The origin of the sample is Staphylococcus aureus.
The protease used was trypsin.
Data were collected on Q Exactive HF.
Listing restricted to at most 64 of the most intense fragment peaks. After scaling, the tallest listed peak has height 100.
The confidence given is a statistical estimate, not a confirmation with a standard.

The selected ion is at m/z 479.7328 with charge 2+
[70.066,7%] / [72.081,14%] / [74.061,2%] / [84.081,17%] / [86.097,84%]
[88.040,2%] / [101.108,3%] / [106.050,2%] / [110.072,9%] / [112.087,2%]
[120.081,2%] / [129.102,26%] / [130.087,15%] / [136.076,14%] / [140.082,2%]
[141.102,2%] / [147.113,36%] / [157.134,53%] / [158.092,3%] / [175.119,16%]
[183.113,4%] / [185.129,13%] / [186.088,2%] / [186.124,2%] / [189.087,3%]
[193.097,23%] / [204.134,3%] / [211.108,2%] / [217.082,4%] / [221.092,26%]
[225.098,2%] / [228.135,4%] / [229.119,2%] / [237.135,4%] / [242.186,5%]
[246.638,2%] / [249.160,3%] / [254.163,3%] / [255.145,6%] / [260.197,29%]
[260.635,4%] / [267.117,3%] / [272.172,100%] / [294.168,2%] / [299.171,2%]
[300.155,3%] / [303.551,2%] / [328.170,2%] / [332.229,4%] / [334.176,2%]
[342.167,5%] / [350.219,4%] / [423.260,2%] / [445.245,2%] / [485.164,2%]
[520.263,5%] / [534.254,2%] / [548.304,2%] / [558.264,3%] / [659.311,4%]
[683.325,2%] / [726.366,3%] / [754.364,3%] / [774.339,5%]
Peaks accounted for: 175.119 (y1 +R), 272.172 (y2 +P), 558.264 (y5 +GND), 659.311 (y6 +T), 774.339 (y7 +D), 185.129 (b2 +AL), 300.155 (b3 +D), 158.092 (y1-NH3), 254.163 (y2-H2O), 255.145 (y2-NH3), 157.134 (a2), 189.087 (int DT-CO), 217.082 (int DT), 229.119 (int LD), 70.066 (immonium P), 74.061 (immonium T), 86.097 (immonium L/I), 88.040 (immonium D), 112.087 (immonium R-NH3)
Candidates, best first: {"ALDTGNDPR": "98%"}
Modifications: none
Formula: C38H63N13O16
Explained intensity: 51%
Bonds covered: 5 of 8
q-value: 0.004
Source protein: Leucine--tRNA ligase (leuS, P67512)
Location: 89-97
Measured neutral mass: 957.451 Da
Cleavage: one end was not made by the enzyme
Residues the ladder does not order: A1-L2, G5-D7